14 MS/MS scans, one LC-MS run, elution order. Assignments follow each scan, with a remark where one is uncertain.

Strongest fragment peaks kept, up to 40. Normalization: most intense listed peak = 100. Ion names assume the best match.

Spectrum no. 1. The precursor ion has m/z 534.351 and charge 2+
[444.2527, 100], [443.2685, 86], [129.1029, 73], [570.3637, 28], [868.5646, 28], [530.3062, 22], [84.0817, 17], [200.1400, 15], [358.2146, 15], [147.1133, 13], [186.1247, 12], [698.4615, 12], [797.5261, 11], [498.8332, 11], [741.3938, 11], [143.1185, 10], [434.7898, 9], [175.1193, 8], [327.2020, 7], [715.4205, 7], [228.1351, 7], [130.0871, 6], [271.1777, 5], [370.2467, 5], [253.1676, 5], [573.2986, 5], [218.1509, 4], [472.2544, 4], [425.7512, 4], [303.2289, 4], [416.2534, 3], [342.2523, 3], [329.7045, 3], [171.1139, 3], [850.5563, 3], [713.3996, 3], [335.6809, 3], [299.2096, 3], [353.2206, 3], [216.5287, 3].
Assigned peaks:
mz,ion
147.1133,y1
218.1509,y2
570.3637,y5
698.4615,y6
797.5261,y7
868.5646,y8
434.7898,y8(2+)
498.8332,y9(2+)
200.1400,b2
271.1777,b3
370.2467,b4
850.5563,b8
129.1029,y1-H2O
130.0871,y1-NH3
253.1676,b3-H2O
353.2206,b4-NH3
342.2523,a4
299.2096,internal KAV
327.2020,internal K[Propionyl]AA
84.0817,imm. K-NH3
Match: AKAVKPK[Propionyl]AAK
Assignment confidence: 85%
Formula: C49H90N14O12; Explained intensity: 46%; Bond coverage: 7 of 9

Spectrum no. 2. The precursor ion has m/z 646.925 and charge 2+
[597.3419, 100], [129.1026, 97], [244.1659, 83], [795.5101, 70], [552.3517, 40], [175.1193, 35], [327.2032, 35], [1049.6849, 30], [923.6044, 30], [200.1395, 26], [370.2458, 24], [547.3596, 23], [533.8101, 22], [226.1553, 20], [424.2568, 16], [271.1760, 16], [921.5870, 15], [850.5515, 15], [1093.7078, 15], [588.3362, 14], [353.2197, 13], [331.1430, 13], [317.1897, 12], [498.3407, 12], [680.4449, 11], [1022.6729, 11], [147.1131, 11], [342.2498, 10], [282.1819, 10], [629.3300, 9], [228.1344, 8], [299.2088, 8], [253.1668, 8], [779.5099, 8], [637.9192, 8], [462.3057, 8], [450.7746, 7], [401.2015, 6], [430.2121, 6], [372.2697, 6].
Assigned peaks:
mz,ion
147.1131,y1
244.1659,y2
795.5101,y7
923.6044,y8
462.3057,y8(2+)
1022.6729,y9
1093.7078,y10
547.3596,y10(2+)
200.1395,b2
271.1760,b3
370.2458,b4
498.3407,b5
779.5099,b7
850.5515,b8
921.5870,b9
1049.6849,b10
129.1026,y1-H2O
226.1553,y2-H2O
253.1668,b3-H2O
353.2197,b4-NH3
342.2498,a4
637.9192,parent-H2O(2+)
282.1819,internal PK[Propionyl]
299.2088,internal KAV
327.2032,internal K[Propionyl]AA
424.2568,internal PK[Propionyl]AA
552.3517,internal PK[Propionyl]AAK
Match: AKAVKPK[Propionyl]AAKPK
Assignment confidence: 90%
Formula: C60H109N17O14; Explained intensity: 72%; Bond coverage: 9 of 11

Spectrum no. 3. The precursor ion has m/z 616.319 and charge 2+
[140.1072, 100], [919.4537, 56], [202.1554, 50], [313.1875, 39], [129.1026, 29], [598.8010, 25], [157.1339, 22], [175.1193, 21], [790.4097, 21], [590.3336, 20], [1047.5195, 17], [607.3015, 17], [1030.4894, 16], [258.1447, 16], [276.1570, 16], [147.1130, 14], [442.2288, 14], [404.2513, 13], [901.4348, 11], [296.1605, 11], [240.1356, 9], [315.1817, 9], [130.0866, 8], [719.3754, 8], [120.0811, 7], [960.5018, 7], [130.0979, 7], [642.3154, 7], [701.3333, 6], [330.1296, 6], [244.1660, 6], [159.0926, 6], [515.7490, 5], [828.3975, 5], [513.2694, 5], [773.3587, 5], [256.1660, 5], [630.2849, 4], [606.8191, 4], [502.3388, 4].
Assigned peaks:
mz,ion
147.1130,y1
276.1570,y2
404.2513,y3
590.3336,y4
719.3754,y5
790.4097,y6
919.4537,y7
1047.5195,y8
313.1875,b2
442.2288,b3
513.2694,b4
642.3154,b5
828.3975,b6
129.1026,y1-H2O
130.0866,y1-NH3
258.1447,y2-H2O
901.4348,y7-H2O
1030.4894,y8-NH3
515.7490,y8-NH3(2+)
296.1605,b2-NH3
157.1339,a1
315.1817,internal WK
330.1296,internal EAE
159.0926,imm. W
Match: K[Propionyl]QEAEWKEK
Assignment confidence: 85%
Formula: C55H86N14O18; Explained intensity: 57%; Bond coverage: 8 of 8; Protein: Clathrin light chain A (CLTA, P09496)

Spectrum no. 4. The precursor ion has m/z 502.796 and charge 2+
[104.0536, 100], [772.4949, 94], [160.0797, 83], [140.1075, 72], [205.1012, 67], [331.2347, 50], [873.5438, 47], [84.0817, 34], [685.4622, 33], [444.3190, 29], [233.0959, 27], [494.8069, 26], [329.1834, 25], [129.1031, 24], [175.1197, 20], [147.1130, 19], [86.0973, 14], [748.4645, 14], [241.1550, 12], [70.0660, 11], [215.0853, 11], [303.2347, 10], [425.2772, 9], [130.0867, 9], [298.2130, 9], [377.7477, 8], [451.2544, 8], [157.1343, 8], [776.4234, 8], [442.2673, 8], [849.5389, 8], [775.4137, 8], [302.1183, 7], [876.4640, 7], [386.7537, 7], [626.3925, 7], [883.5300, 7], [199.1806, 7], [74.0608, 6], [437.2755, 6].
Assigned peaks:
mz,ion
147.1130,y1
331.2347,y2
444.3190,y3
685.4622,y5
772.4949,y6
386.7537,y6(2+)
873.5438,y7
437.2755,y7(2+)
233.0959,b2
129.1031,y1-H2O
130.0867,y1-NH3
377.7477,y6-H2O(2+)
215.0853,b2-H2O
302.1183,b3-H2O
205.1012,a2
298.2130,internal K[Propionyl]I
329.1834,internal SGK[Propionyl]
442.2673,internal SGK[Propionyl]I
74.0608,imm. T
84.0817,imm. K-NH3
86.0973,imm. L/I
104.0536,imm. M
Match: MTSGK[Propionyl]IK[Propionyl]K
Assignment confidence: 90%
Formula: C44H81N11O13S; Explained intensity: 66%; Bond coverage: 6 of 7; Protein: Protein disulfide-isomerase A3 (PDIA3, P30101)

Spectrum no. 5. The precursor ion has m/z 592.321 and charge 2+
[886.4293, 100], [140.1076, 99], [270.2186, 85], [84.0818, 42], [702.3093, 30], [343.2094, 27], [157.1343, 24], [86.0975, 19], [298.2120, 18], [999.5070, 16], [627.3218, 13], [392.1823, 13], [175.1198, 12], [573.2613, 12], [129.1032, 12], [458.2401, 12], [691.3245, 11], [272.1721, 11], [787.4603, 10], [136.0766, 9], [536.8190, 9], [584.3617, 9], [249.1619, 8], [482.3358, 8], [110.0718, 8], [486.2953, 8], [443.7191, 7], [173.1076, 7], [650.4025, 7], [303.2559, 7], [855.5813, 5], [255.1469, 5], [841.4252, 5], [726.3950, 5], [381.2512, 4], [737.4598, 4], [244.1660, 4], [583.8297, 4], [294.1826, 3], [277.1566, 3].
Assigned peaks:
mz,ion
175.1198,y1
272.1721,y2
343.2094,y3
458.2401,y4
573.2613,y5
702.3093,y6
886.4293,y7
443.7191,y7(2+)
999.5070,y8
298.2120,b2
482.3358,b3
726.3950,b5
841.4252,b6
255.1469,y2-NH3
157.1343,a1
270.2186,a2
86.0975,imm. L/I
Match: K[Propionyl]IK[Propionyl]EDDAPR
Assignment confidence: 80%
Close rivals: [Propionyl]-KIK[Propionyl]EDDAPR (10%)
Protein: Transcriptional repressor protein YY1 (YY1, P25490)

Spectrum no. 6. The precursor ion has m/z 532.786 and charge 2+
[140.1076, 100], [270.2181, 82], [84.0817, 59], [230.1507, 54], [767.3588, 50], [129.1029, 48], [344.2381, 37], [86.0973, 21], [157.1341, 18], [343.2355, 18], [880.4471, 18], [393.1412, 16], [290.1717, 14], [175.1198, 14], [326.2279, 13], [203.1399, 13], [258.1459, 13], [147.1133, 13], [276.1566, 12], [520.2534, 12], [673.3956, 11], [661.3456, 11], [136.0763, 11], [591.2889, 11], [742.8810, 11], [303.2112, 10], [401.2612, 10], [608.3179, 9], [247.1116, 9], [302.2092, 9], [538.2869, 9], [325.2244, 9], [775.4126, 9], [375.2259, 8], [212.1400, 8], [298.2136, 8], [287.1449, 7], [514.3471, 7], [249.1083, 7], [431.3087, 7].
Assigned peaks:
mz,ion
147.1133,y1
276.1566,y2
375.2259,y3
538.2869,y4
767.3588,y6
880.4471,y7
298.2136,b2
129.1029,y1-H2O
258.1459,y2-H2O
157.1341,a1
270.2181,a2
393.1412,internal NDY
84.0817,imm. K-NH3
86.0973,imm. L/I
136.0763,imm. Y
Match: K[Propionyl]INDYVEK
Assignment confidence: 90%
Formula: C48H77N11O16; Explained intensity: 48%; Bond coverage: 6 of 7; Protein: Alpha-1-antiproteinase (SERPINA1, P34955)

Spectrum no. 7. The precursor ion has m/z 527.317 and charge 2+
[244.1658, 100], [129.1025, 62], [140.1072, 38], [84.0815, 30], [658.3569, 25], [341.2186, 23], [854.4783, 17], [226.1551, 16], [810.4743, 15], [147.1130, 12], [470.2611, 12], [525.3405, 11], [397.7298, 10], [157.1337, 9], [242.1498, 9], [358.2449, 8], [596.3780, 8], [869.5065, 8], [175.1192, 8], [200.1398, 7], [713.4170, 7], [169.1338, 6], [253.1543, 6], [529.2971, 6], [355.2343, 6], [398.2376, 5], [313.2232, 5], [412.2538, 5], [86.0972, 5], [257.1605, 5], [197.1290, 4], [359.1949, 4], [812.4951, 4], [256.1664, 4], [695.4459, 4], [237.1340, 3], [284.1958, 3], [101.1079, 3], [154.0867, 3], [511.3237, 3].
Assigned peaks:
mz,ion
147.1130,y1
244.1658,y2
359.1949,y3
529.2971,y5
713.4170,y6
812.4951,y7
869.5065,y8
242.1498,b2
341.2186,b3
525.3405,b4
596.3780,b5
695.4459,b6
810.4743,b7
129.1025,y1-H2O
226.1551,y2-H2O
398.2376,y7-NH3(2+)
157.1337,a1
313.2232,a3
256.1664,internal K[Propionyl]A
284.1958,internal VK[Propionyl]
355.2343,internal VK[Propionyl]A
412.2538,internal GVK[Propionyl]A
470.2611,internal K[Propionyl]AVD
84.0815,imm. K-NH3
101.1079,imm. K
Match: [Propionyl]-KGVK[Propionyl]AVDPK
Assignment confidence: 60%
Close rivals: K[Propionyl]GVK[Propionyl]AVDPK (25%)
Protein: Serine hydroxymethyltransferase, mitochondrial (SHMT2, P34897)

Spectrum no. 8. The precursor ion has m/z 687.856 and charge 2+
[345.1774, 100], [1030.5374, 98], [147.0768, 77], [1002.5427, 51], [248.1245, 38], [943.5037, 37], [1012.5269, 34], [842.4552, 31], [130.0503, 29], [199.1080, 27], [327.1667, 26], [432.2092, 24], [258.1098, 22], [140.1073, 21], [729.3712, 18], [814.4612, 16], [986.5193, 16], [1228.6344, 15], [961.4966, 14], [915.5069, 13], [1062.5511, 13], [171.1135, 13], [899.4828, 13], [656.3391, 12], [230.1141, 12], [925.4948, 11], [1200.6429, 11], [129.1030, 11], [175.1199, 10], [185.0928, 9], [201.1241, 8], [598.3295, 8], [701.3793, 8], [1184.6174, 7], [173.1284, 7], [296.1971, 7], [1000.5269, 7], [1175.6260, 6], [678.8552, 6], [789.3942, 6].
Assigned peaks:
mz,ion
147.0768,y1
248.1245,y2
345.1774,y3
432.2092,y4
598.3295,b4
729.3712,b5
842.4552,b6
943.5037,b7
1030.5374,b8
1228.6344,b10
130.0503,y1-NH3
230.1141,y2-H2O
327.1667,y3-H2O
925.4948,b7-H2O
1012.5269,b8-H2O
701.3793,a5
814.4612,a6
915.5069,a7
1002.5427,a8
1200.6429,a10
678.8552,parent-H2O(2+)
171.1135,internal PT-CO
185.0928,internal SP
199.1080,internal PT
258.1098,internal EQ
Match: K[Propionyl]REQMLTSPTQ
Assignment confidence: 85%
Formula: C57H99N17O20S; Explained intensity: 82%; Bond coverage: 7 of 10; Protein: Acylglycerol kinase, mitochondrial (AGK, Q53H12)

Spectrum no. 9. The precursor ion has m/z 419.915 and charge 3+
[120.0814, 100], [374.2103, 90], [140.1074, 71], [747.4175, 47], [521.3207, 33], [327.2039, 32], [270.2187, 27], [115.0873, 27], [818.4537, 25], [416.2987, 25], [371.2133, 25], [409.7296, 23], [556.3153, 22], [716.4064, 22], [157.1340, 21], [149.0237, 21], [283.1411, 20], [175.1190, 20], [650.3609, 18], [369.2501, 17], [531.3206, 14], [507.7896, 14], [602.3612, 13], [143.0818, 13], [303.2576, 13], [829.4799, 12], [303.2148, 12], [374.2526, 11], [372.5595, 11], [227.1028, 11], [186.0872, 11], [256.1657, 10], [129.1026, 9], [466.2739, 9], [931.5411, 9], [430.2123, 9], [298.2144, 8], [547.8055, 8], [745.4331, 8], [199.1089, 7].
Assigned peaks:
mz,ion
175.1190,y1
303.2148,y2
374.2526,y3
521.3207,y4
650.3609,y5
747.4175,y6
374.2103,y6(2+)
818.4537,y7
409.7296,y7(2+)
931.5411,y8
466.2739,y8(2+)
372.5595,y9(3+)
143.0818,b2
327.2039,b3
256.1657,b5(2+)
115.0873,a2
199.1089,internal PE-CO
227.1028,internal PE
270.2187,internal K[Propionyl]L-CO
298.2144,internal K[Propionyl]L
369.2501,internal AK[Propionyl]L
120.0814,imm. F
Match: AAK[Propionyl]LAPEFAKR
Assignment confidence: 85%
Formula: C58H96N16O15; Explained intensity: 62%; Bond coverage: 9 of 10; Protein: Peroxiredoxin-6 (PRDX6, P30041)

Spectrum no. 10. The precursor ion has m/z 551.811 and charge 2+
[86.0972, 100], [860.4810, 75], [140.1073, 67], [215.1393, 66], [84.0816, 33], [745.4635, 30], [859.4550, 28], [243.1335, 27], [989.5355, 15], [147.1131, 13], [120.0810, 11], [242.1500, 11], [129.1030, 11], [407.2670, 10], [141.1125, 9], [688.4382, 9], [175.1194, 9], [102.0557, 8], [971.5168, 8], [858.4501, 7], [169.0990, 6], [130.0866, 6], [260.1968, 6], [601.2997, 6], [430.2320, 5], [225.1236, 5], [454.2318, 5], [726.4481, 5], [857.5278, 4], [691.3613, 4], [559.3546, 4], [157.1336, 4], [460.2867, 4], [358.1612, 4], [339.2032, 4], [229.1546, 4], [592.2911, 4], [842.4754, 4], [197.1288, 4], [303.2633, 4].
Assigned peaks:
mz,ion
147.1131,y1
260.1968,y2
407.2670,y3
688.4382,y5
745.4635,y6
860.4810,y7
989.5355,y8
243.1335,b2
358.1612,b3
129.1030,y1-H2O
130.0866,y1-NH3
842.4754,y7-H2O
971.5168,y8-H2O
225.1236,b2-H2O
215.1393,a2
339.2032,internal GPK[Propionyl]
454.2318,internal DGPK[Propionyl]
84.0816,imm. K-NH3
86.0972,imm. L/I
102.0557,imm. E
120.0810,imm. F
Match: LEDGPK[Propionyl]FLK
Assignment confidence: 90%
Formula: C52H83N11O15; Explained intensity: 70%; Bond coverage: 7 of 8

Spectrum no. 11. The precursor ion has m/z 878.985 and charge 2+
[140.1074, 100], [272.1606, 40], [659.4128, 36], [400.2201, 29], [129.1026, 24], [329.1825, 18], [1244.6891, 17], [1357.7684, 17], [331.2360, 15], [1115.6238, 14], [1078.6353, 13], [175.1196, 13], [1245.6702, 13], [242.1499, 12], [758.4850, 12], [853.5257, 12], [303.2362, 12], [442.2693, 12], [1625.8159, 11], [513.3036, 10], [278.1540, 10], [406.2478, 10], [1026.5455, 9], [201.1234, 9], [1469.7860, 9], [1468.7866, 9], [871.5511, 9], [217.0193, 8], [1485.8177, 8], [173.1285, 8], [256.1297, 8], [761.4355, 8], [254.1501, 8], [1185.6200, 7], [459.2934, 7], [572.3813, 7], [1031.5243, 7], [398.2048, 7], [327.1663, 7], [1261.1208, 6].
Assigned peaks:
mz,ion
331.2360,y2
459.2934,y3
572.3813,y4
659.4128,y5
758.4850,y6
871.5511,y7
1115.6238,y9
1244.6891,y10
1357.7684,y11
1485.8177,y12
272.1606,b2
400.2201,b3
513.3036,b4
1185.6200,b10
129.1026,y1-H2O
442.2693,y3-NH3
1468.7866,y12-NH3
254.1501,b2-H2O
173.1285,internal SL-CO
201.1234,internal SL
242.1499,internal QL
329.1825,internal SLQ
1469.7860,y12-NH3 13C
Match: SK[Propionyl]QLEDELVSLQK[Propionyl]K
Assignment confidence: 90%
Formula: C77H133N19O27; Explained intensity: 57%; Bond coverage: 10 of 13; Protein: Tropomyosin alpha-1 chain (TPM1, P09493)

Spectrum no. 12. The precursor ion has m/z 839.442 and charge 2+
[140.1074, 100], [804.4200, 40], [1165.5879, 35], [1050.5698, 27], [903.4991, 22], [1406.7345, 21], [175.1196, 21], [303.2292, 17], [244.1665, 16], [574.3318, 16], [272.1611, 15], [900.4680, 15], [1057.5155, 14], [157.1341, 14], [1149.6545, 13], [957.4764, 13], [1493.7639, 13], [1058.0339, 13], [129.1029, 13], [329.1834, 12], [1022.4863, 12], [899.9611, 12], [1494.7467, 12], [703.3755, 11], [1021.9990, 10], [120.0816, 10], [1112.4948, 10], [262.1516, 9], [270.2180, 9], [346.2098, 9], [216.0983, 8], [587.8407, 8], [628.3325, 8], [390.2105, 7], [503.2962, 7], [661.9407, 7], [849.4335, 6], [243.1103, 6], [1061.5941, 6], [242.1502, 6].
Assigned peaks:
mz,ion
175.1196,y1
262.1516,y2
390.2105,y3
503.2962,y4
574.3318,y5
703.3755,y6
804.4200,y7
903.4991,y8
1050.5698,y9
1165.5879,y10
1406.7345,y12
1493.7639,y13
272.1611,b2
329.1834,b3
628.3325,b5
157.1341,a1
244.1665,a2
216.0983,internal QS
242.1502,internal GK[Propionyl]
120.0816,imm. F
Match: K[Propionyl]SGK[Propionyl]DFVTEALQSR
Assignment confidence: 65%
Close rivals: [Propionyl]-KSGK[Propionyl]DFVTEALQSR (20%)
Protein: Phosphomevalonate kinase (PMVK, Q15126)

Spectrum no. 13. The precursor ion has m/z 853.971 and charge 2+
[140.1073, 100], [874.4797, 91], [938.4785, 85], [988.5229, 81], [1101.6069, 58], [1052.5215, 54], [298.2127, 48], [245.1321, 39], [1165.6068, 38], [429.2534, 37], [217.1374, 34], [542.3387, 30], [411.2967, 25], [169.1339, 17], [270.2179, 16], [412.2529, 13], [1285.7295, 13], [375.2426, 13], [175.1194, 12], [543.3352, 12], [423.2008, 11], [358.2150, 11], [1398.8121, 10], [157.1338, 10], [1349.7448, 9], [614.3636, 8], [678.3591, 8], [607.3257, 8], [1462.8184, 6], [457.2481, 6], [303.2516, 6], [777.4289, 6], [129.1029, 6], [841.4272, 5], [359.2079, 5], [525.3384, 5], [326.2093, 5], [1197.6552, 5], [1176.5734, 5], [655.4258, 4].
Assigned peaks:
mz,ion
175.1194,y1
423.2008,y3
607.3257,y4
678.3591,y5
841.4272,y6
938.4785,y7
1052.5215,y8
1165.6068,y9
1462.8184,y11
245.1321,b2
358.2150,b3
542.3387,b4
655.4258,b5
359.2079,y3-CH4SO
614.3636,y5-CH4SO
777.4289,y6-CH4SO
874.4797,y7-CH4SO
988.5229,y8-CH4SO
1101.6069,y9-CH4SO
1285.7295,y10-CH4SO
1398.8121,y11-CH4SO
217.1374,a2
411.2967,internal LK[Propionyl]L
429.2534,internal MLK[Propionyl]
525.3384,internal LK[Propionyl]LN
Match: IMLK[Propionyl]LNPYAK[Propionyl]TM[Oxidation]R
Assignment confidence: 90%
Formula: C77H131N19O20S2; Explained intensity: 72%; Bond coverage: 10 of 12; Protein: Large ribosomal subunit protein uL4 (RPL4, P36578)

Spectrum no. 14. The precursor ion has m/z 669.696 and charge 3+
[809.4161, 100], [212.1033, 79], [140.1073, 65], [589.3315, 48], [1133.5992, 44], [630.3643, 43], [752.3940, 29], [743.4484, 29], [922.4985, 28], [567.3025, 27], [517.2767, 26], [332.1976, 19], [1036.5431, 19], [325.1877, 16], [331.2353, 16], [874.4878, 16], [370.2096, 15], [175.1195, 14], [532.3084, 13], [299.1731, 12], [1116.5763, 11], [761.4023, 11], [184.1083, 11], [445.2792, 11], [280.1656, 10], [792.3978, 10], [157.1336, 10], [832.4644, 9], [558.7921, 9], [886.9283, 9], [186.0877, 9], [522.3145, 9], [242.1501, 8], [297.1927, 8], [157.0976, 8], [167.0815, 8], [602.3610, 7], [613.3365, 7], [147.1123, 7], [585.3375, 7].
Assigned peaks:
mz,ion
147.1123,y1
331.2353,y2
445.2792,y3
532.3084,y4
589.3315,y5
752.3940,y6
809.4161,y7
922.4985,y8
1036.5431,y9
1133.5992,y10
567.3025,y10(2+)
332.1976,b2
517.2767,b4
630.3643,b5
743.4484,b6
874.4878,b7
792.3978,y7-NH3
1116.5763,y10-NH3
558.7921,y10-NH3(2+)
613.3365,b5-NH3
184.1083,internal PN-CO
186.0877,internal GQ
212.1033,internal PN
242.1501,internal K[Propionyl]G
299.1731,internal NK[Propionyl]
325.1877,internal PNI
370.2096,internal K[Propionyl]GQ
Match: FK[Propionyl]GQILMPNIGYGSNK[Propionyl]K
Assignment confidence: 90%
Formula: C92H147N23O25S; Explained intensity: 79%; Bond coverage: 14 of 16; Protein: Large ribosomal subunit protein eL32 (RPL32, P62910)

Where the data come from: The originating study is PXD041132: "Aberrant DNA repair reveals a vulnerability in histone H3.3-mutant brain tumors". The sample analysed here came from Homo sapiens. The study asks how pediatric glioma histone H3.3 mutations (K27M, G34R, G34V) affect histone modifications alongside aberrant DNA repair. U2OS cells expressing SNAP-tagged wild-type or mutant H3.3 were extracted, and histone bands were profiled for post-translational modifications by label-free LC-MS/MS, with solvent blanks included. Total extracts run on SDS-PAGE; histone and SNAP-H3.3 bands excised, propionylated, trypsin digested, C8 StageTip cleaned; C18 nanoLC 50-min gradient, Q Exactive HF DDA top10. Sample conditions: strain: U2OS; material: cells (histone gel bands from total extract). Digest: trypsin. Spectra were acquired by HCD fragmentation; the instrument was Q Exactive HF.